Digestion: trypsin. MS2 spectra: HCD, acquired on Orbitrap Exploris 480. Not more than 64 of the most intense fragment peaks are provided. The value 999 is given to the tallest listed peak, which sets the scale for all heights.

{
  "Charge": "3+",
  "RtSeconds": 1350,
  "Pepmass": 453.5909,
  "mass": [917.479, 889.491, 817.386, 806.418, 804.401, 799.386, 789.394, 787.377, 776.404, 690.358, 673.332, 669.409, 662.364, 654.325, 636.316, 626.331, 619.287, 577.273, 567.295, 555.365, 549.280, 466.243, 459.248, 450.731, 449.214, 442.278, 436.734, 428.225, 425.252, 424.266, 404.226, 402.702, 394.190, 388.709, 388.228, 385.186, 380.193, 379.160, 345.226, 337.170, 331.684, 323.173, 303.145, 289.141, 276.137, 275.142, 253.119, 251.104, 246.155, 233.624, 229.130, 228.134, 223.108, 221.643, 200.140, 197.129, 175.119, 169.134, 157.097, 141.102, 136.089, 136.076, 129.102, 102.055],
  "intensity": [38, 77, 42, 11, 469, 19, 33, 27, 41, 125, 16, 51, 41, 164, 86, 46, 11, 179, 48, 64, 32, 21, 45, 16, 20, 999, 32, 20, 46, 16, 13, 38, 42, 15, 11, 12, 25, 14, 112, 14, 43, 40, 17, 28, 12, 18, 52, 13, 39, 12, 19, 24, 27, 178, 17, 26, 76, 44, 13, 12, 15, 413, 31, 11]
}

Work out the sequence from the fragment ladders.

With a charge of 3+, the precursor at m/z 453.5909 amounts to 1357.751 Da as a neutral molecule.

y series, C-terminal residue first, counted from water plus a proton (19.018):
y1 175.119: +156.101 = R
y2 246.155: +71.036 = A
y3 345.226: +99.071 = V
y4 442.278: +97.052 = P
y5 555.365: +113.087 = L/I
y6 669.409: +114.044 = N
What remains between the final y ion and the whole peptide (MH+)? 689.35 = a gap, not read here

Take a proton (1.007) as the start and read the b series from the N-terminus:
b? 449.214: +448.207 = a gap, not read here
b? 577.273: +128.059 = Q
b? 690.358: +113.085 = L/I
b? 804.401: +114.043 = N
b? 917.479: +113.078 = L/I

What the steps support is [448.207]QLNLPVAR; they leave the rest open. L = Leu or Ile.

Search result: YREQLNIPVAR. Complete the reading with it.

- YRE: calculated 448.207, observed 448.207
The peptide's calculated mass is 1357.747 Da.

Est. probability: 0.99
Ions assigned: y4 at 442.28, b6 at 804.40, imm Y at 136.08, b4 at 577.27, y4^2 at 221.64, b5 at 690.36, y3 at 345.23, a7 at 889.49, y1 at 175.12, y5 at 555.37, y6 at 669.41, y4-17 at 425.25, b7^2 at 459.25, internal-PV-28 at 169.13, b6-17^2 at 394.19, a6 at 776.40, a5 at 662.36, y2 at 246.16, b6^2 at 402.70, b7 at 917.48, a4 at 549.28, b4^2 at 289.14, b6-17 at 787.38, internal-PV at 197.13, internal-LN at 228.13, b3 at 449.21, y2-17 at 229.13, internal-LN-28 at 200.14, b2-17 at 303.15, b5-17 at 673.33, b7-17^2 at 450.73, y4-18 at 424.27, b5-17^2 at 337.17, imm E at 102.06